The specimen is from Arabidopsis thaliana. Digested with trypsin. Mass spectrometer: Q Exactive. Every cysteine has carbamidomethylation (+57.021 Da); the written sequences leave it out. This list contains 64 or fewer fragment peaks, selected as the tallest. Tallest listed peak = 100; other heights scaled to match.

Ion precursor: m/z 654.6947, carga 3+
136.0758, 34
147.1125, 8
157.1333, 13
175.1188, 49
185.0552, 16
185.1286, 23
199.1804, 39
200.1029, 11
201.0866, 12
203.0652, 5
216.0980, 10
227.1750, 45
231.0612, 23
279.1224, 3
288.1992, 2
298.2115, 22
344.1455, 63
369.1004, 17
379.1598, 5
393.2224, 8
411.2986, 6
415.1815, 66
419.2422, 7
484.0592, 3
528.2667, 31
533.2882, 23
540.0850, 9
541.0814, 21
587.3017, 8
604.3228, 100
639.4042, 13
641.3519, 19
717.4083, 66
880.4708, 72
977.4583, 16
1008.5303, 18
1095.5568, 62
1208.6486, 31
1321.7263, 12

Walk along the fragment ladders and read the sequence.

A precursor at m/z 654.6947 with charge 3+ means a neutral mass of 1961.062 Da.

Series: y; read from: C-terminus; start: water plus a proton (19.018):
y1 175.1188: +156.1010 = R
y2 288.1992: +113.0804 = L/I
y3 419.2422: +131.0430 = M
y4 533.2882: +114.0460 = N
y5 604.3228: +71.0346 = A
y6 717.4083: +113.0855 = L/I
y7 880.4708: +163.0625 = Y
y8 1008.5303: +128.0595 = Q
y9 1095.5568: +87.0265 = S
y10 1208.6486: +113.0918 = L/I
y11 1321.7263: +113.0777 = L/I
Interval from the last y ion to the full peptide (MH+): 640.34 = a gap, left open

b series from the N-terminal end, starting value H+ (1.007):
b2 231.0612: +230.0539 = possibly D + D
b3 344.1455: +113.0843 = L/I
b4 415.1815: +71.0360 = A
b5 528.2667: +113.0852 = L/I
b6 641.3519: +113.0852 = L/I

Putting the steps together: (230.0539 Da)LALLLLSQYLANMLR. This is not a full sequence. I and L are not distinguished.

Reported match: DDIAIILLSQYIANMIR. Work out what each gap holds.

230.0539: DD, 230.054 by calculation
Calculated mass 1961.066 Da; observed 1961.062 Da.

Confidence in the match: confident, 99%
Annotated peaks:
604.3228,y5
880.4708,y7
415.1815,b4
717.4083,y6
344.1455,b3
1095.5568,y9
175.1188,y1
227.1750,int. II
199.1804,int. II-CO
136.0758,Imm-Y
528.2667,b5
1208.6486,y10
231.0612,b2
533.2882,y4
185.1286,int. IA
298.2115,int. IAI
641.3519,b6
1008.5303,y8
157.1333,int. IA-CO
1321.7263,y11
216.0980,int. SQ
587.3017,y5-NH3
419.2422,y3
411.2986,int. IAII
379.1598,int. SQY
203.0652,a2
288.1992,y2